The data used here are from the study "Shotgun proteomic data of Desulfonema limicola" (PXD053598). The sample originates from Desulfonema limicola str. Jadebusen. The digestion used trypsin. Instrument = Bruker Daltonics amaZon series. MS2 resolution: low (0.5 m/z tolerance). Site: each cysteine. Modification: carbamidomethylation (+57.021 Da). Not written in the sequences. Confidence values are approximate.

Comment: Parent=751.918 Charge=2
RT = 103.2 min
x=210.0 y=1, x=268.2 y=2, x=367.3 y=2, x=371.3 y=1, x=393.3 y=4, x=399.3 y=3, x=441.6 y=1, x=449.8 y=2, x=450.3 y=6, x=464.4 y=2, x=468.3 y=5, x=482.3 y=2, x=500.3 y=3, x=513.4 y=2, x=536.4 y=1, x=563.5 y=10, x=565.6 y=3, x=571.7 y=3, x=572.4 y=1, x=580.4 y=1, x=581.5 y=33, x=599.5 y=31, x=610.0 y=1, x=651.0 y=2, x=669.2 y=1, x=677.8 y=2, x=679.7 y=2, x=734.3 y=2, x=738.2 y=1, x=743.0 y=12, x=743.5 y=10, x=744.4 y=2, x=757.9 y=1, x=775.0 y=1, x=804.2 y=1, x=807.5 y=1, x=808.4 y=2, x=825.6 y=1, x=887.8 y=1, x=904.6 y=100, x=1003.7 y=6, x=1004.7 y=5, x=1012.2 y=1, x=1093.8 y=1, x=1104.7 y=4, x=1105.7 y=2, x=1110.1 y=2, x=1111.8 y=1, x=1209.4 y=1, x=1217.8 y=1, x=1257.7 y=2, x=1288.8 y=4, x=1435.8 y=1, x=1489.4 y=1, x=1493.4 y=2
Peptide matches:
1. LTALTVPQGGTAFAR 0.99
Elemental formula: C67H111N19O20 | Monoisotopic mass: 1501.8253 Da | Explained intensity: 72% | Protein: Immunoglobulin-like fold-containing (dnl_07820, A0A975B4D1) | Position in protein: 358-372 | Species: Desulfonema limicola | Measured neutral mass: 1501.821 Da
Peak annotations: y(3)+ = 393.3, b(4)+ = 399.3, y(4)+ = 464.4, b(5)+ = 500.3, y(5)+ = 565.6, a(6)+ = 571.7, b(6)-H2O+ = 581.5, b(6)+ = 599.5, prec-H2O++ = 743.0, y(9)+ = 904.6, y(10)+ = 1003.7, y(10)+ isotope = 1004.7, y(11)+ = 1104.7, y(11)+ isotope = 1105.7, y(13)+ = 1288.8